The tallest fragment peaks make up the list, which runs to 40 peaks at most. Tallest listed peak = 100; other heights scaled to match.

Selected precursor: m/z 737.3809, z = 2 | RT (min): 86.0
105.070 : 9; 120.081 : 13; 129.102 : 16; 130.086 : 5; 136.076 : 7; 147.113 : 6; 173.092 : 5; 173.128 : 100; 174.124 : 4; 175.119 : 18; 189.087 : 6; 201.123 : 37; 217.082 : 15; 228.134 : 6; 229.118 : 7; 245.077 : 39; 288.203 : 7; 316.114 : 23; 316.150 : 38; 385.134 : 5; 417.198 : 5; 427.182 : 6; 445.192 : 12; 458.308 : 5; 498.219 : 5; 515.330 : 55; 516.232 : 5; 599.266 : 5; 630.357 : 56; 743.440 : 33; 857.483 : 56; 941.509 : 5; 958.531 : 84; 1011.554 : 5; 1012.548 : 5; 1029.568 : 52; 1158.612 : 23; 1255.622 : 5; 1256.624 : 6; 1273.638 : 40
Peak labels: 175.119: y1+ +R; 288.203: y2+ +L; 458.308: y4+ +GL; 515.330: y5+ +G; 630.357: y6+ +N[Deamidated]; 743.440: y7+ +L; 857.483: y8+ +N; 958.531: y9+ +T; 1029.568: y10+ +A; 1158.612: y11+ +E; 1273.638: y12+ +D; 201.123: b2+ +SL; 316.150: b3+ +D; 445.192: b4+ +E; 516.232: b5+ +A; 941.509: y9-NH3+; 1011.554: y10-H2O+; 1012.548: y10-NH3+; 1255.622: y12-H2O+; 427.182: b4-H2O+; 498.219: b5-H2O+; 599.266: b6-H2O+; 173.128: a2+; 417.198: a4+; 173.092: int. AT; 217.082: int. DE-CO; 228.134: int. NL; 229.118: int. LD; 245.077: int. DE; 316.114: int. DEA; 1256.624: y12-H2O+ isotope
ID: SLDEATNLN[Deamidated]GGLLR
Confidence: confident, 99%
Error: +0.1 ppm | Intensity explained: 91% | Organism: Homo sapiens | Residues whose order the peaks leave open: S1-L2, G11-L12

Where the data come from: Taxonomy: Homo sapiens. Experimental condition: extract: depleted plasma, basic reversed-phase peptide fraction; fraction: 6. The method of fragmentation was HCD.